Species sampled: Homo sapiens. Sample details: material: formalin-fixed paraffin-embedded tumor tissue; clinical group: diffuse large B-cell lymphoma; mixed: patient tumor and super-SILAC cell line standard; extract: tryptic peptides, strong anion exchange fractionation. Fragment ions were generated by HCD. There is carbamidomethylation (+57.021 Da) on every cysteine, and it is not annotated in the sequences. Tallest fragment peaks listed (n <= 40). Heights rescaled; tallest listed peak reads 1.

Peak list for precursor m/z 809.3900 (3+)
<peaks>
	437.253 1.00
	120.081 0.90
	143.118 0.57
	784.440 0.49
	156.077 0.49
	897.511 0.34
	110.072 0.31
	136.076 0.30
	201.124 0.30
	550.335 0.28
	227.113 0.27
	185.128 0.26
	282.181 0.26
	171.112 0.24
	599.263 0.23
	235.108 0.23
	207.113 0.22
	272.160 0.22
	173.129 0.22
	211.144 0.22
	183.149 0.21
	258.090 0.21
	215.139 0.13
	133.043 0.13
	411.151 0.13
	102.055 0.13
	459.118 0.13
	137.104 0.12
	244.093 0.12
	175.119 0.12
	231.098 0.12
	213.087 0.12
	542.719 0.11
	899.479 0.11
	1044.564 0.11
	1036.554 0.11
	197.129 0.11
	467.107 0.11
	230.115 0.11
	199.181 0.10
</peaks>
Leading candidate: ATEN(deam)TVNPCPDDTLISFLPLAH (moderate, 75%); alternatively ATENTVN(deam)PCPDDTLISFLPLAH (very low, 15%)
Too few site-determining ions to place the modification firmly.
Taxon: Homo sapiens
Marked peaks, assuming the first: {"y4": 437.25, "imm(F)": 120.08, "y7": 784.44, "y1": 156.08, "y8": 897.51, "imm(H)": 110.07, "int(TV)": 201.12, "y5": 550.34, "y2": 227.11, "int(LA)": 185.13, "int(PLA)": 282.18, "b6-H2O": 599.26, "int(SF)": 235.11, "int(SF-CO)": 207.11, "int(TV-CO)": 173.13, "int(LP)": 211.14, "int(LP-CO)": 183.15, "int(PC)": 258.09, "int(TL)": 215.14, "imm(C(cam))": 133.04, "imm(E)": 102.06, "int(TE)": 231.10, "int(PD)": 213.09, "int(TL-H2O)": 197.13}